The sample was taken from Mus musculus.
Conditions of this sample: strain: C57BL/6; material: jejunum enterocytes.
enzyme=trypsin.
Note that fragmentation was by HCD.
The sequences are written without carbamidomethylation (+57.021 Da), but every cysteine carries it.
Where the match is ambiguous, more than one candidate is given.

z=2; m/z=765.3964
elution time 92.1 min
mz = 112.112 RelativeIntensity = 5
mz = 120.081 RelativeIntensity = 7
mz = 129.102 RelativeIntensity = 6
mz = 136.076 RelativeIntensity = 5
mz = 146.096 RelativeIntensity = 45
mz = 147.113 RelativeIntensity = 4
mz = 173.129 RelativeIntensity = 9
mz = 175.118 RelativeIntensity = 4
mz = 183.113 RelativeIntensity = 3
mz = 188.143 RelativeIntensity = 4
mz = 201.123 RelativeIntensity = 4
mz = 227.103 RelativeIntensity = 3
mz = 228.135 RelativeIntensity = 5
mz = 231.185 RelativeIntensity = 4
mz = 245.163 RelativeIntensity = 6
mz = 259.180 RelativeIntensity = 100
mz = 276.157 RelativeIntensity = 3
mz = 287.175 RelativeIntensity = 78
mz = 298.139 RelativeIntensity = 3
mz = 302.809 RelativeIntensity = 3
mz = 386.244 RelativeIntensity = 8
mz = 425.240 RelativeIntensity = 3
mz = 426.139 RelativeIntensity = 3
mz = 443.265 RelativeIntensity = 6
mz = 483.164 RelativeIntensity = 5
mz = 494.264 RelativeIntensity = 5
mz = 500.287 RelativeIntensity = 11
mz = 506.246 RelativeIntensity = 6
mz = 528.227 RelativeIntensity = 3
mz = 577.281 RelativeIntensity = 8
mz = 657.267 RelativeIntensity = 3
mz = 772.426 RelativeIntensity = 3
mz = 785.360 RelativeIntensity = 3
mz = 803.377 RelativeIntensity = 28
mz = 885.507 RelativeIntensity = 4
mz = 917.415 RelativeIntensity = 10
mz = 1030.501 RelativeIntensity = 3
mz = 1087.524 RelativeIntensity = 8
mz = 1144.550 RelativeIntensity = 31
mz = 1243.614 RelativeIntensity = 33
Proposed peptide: [+26.0157]-IFVGGLNPEATEEK
ID confidence: 85%
PTMs: an acetaldehyde adduct on the N-terminus
Calculated mass: 1528.7773 Da
Precursor error: +0.6 ppm
Explained intensity: 77%
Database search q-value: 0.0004
Protein's organism: Mus musculus
Neutral mass: 1528.778 Da
Peak assignments: {"a1+": 112.11, "imm. F": 120.08, "y1-H2O+": 129.10, "y1+": 147.11, "internal PE": 227.10, "internal LN": 228.14, "a2+": 259.18, "y2+": 276.16, "b2+": 287.18, "internal PEA": 298.14, "b3+": 386.24, "b4+": 443.27, "b5+": 500.29, "y4+": 506.25, "internal PEATE": 528.23, "y5+": 577.28, "y7-H2O+": 785.36, "y7+": 803.38, "y8+": 917.42, "y9+": 1030.50, "y10+": 1087.52, "y11+": 1144.55, "y12+": 1243.61}